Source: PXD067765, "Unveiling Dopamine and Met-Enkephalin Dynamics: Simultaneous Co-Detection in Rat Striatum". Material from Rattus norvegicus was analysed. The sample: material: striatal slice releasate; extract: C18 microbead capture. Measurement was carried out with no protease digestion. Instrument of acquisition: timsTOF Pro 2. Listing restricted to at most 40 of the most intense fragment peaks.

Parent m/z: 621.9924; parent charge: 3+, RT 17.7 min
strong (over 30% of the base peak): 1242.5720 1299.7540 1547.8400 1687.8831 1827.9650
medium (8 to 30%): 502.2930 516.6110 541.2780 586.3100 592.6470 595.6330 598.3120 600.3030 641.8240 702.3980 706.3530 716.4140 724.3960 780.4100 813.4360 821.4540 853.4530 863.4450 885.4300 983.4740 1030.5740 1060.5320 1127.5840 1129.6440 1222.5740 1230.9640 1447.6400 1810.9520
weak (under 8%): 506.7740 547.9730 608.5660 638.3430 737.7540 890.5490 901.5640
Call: ASGTTM(ox)GLVEQAKSLLNK
Confidence in the match: 90%
Could also be: none found
Modifications: oxidation on M6
Elemental formula: C78H138N22O28S
Calculated monoisotopic mass: 1862.9772 Da
Explained intensity: 38%
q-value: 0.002
From protein: Calcium/calmodulin-dependent protein kinase type II subunit beta (Camk2b, P08413)
Location: 330-347
Taxon: Rattus norvegicus
Measured neutral mass: 1862.955 Da
Stretches of unproven order: G3-T4, T5-M6, G7-L8, E10-K18
Fragment annotation:
1030.5740	y9
1129.6440	y10
1299.7540	y12
1547.8400	y14
853.4530	y16(2+)
598.3120	y17(3+)
1687.8831	y16-18
821.4540	y16-64(2+)